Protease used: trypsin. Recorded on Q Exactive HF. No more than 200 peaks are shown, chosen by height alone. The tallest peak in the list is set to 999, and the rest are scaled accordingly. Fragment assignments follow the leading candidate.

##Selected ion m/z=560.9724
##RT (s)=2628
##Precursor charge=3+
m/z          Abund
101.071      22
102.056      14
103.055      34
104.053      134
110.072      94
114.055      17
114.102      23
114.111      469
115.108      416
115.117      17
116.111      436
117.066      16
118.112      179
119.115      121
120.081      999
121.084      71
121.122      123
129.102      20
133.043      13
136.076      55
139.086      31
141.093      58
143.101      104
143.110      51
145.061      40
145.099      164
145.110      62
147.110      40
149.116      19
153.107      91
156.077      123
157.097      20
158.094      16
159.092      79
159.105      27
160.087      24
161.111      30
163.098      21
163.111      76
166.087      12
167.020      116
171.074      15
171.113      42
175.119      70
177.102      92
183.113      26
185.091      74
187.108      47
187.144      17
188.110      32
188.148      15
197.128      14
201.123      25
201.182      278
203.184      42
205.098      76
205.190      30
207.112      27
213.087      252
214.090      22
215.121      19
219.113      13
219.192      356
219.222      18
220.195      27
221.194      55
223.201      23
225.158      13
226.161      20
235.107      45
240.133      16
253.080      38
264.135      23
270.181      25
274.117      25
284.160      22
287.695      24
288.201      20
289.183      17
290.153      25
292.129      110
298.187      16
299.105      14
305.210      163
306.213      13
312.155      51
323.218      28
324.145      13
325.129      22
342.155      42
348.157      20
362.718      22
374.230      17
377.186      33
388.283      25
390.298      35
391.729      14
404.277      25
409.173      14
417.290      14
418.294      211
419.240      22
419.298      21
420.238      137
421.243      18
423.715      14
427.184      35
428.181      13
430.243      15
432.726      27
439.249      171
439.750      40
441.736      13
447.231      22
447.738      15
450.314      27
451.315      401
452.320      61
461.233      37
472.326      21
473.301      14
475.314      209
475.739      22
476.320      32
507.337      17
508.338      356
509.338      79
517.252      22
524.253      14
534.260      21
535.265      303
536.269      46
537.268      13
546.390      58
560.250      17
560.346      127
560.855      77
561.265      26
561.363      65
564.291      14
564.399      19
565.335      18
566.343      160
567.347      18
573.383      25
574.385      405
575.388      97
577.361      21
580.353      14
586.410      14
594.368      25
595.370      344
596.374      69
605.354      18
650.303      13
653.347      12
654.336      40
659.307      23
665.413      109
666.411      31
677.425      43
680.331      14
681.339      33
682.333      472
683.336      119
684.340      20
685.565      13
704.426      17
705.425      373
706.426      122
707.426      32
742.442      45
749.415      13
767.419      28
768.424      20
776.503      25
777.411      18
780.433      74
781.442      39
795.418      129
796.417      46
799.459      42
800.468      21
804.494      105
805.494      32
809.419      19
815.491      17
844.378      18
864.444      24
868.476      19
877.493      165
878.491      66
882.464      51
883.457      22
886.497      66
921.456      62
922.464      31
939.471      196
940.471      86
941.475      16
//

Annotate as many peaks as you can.
  451.315 y1
  226.161 y1 2+
  508.338 y2
  595.370 y3
  298.187 y3 2+
  742.442 y4
  799.459 y5
  886.497 y6
  420.238 b1
  535.265 b2
  682.333 b3
  795.418 b4
  939.471 b6
  577.361 y3-H2O
  289.183 y3-H2O 2+
  362.718 y4-H2O 2+
  868.476 y6-H2O
  517.252 b2-H2O
  777.411 b4-H2O
  864.444 b5-H2O
  921.456 b6-H2O
  654.336 a3
  767.419 a4
  274.117 int. SGF-H2O
  292.129 int. SGF
  305.210 tag ion
  114.102 reporter
  114.111 reporter
  115.108 reporter
  115.117 reporter
  116.111 reporter
  118.112 reporter
  119.115 reporter
  121.122 reporter
  306.213 tag ion iso1
  421.243 b1 iso1
  452.320 y1 iso1
  509.338 y2 iso1
  536.269 b2 iso1
  537.268 b2 iso2
  596.374 y3 iso1
  683.336 b3 iso1
  684.340 b3 iso2
  768.424 a4 iso1
  796.417 b4 iso1
  800.468 y5 iso1
  922.464 b6-H2O iso1
  940.471 b6 iso1
  941.475 b6 iso2

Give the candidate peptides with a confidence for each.
  [+304.2054]-N[+0.9840]N[+0.9840]FLSGFSGK[+304.2054]	99%